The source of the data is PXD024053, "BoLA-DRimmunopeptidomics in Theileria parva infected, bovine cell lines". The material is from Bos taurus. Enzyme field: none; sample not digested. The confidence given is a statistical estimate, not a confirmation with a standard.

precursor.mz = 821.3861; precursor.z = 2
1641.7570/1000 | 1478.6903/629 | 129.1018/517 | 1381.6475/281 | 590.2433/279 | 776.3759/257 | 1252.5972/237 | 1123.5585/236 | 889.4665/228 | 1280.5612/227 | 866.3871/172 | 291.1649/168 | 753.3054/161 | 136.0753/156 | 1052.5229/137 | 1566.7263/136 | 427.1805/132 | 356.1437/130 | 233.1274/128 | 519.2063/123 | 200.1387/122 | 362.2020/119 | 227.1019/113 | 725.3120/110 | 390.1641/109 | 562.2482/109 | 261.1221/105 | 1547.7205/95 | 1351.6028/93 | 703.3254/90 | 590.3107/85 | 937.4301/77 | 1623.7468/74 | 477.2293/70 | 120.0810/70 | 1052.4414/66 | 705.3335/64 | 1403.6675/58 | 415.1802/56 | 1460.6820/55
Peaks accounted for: {"y3": 291.1649, "y4": 362.2020, "y5": 477.2293, "y6": 590.3107, "y7": 705.3335, "y8": 776.3759, "y9": 889.4665, "y10": 1052.5229, "y11": 1123.5585, "y12": 1252.5972, "y13": 1381.6475, "y14": 1478.6903, "b2": 261.1221, "b3": 390.1641, "b4": 519.2063, "b5": 590.2433, "b6": 753.3054, "b7": 866.3871, "b8": 937.4301, "b9": 1052.4414, "b11": 1280.5612, "b12": 1351.6028, "b14": 1566.7263, "y14-H2O": 1460.6820, "a2": 233.1274, "a5": 562.2482, "a6": 725.3120, "p": 1641.7570, "internal AK": 200.1387, "internal PE": 227.1019, "internal PEE": 356.1437, "internal ADLD": 415.1802, "internal PEEA": 427.1805, "internal PEEAYI": 703.3254, "imm(Y)": 136.0753}
Match: YPEEAYIADLDAKSG
Assignment confidence: 0.99
Modified residues: none; Calculated monoisotopic mass: 1640.7570 Da; Share of listed intensity explained: 89%; Source protein: ATP-citrate synthase (ACLY, Q32PF2); Protein's organism: Bos taurus; Order taken from the database: K13-S14